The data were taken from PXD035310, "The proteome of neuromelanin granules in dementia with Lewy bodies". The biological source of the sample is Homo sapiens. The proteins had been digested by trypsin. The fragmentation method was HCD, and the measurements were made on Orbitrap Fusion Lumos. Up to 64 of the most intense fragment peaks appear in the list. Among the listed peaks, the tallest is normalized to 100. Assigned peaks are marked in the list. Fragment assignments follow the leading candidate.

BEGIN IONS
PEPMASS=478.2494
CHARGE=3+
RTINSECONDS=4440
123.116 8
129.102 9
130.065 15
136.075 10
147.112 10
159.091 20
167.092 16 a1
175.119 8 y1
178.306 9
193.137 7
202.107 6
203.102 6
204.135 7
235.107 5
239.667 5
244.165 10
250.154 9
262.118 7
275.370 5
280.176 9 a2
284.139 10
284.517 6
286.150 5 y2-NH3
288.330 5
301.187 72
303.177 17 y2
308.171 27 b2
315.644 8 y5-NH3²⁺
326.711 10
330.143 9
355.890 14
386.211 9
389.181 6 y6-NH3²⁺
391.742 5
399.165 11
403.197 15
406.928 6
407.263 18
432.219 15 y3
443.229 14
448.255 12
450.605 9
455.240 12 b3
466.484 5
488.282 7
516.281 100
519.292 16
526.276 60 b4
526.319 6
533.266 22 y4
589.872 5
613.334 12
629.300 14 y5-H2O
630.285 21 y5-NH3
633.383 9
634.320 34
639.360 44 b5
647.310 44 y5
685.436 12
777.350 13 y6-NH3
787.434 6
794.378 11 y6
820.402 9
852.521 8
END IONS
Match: [Carbamidomethyl]-HIFALFNTEQR (50%); or H[Carbamidomethyl]IFALFNTEQR (20%)
The doubt is over which residue is modified.
Observed mass: 1431.726 Da